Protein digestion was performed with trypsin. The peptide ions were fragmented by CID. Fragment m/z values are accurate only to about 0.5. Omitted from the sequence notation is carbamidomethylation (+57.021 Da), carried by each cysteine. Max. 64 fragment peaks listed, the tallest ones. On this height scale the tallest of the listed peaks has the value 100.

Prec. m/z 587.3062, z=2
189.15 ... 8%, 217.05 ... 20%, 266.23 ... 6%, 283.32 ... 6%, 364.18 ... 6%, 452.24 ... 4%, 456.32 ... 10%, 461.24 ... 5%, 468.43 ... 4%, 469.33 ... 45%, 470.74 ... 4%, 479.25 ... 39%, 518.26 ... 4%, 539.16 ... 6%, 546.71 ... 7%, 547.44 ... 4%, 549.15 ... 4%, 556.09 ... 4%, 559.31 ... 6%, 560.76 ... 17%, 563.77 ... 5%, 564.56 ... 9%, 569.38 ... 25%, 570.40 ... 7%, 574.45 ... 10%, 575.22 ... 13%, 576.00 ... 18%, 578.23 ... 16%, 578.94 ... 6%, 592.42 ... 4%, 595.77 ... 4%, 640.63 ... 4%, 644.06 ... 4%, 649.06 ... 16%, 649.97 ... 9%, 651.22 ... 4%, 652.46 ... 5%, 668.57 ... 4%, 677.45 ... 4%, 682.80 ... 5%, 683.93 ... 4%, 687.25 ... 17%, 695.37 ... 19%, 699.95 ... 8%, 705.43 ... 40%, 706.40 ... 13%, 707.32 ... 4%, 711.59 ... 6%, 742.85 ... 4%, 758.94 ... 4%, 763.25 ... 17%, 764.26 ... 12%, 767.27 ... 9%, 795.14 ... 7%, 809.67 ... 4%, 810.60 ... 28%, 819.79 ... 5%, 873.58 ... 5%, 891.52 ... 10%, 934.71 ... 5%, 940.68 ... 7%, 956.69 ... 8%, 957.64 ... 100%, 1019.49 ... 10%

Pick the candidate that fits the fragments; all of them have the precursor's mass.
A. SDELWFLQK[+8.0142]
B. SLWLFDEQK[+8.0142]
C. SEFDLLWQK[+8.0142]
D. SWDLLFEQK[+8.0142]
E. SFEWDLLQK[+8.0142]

C

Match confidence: confident
Annotated peaks: a(2) = 189.15, b(2) = 217.05, y(2)-17 = 266.23, y(2) = 283.32, b(3) = 364.18, y(3)-17 = 452.24, b(4)-18 = 461.24, y(3) = 469.33, b(4) = 479.25, parent-18(2+) = 578.23, b(5) = 592.42, y(5) = 695.37, b(6) = 705.43, b(6) M+1 = 706.40, y(6) = 810.60, b(7) = 891.52, y(7) = 957.64, b(8) = 1019.49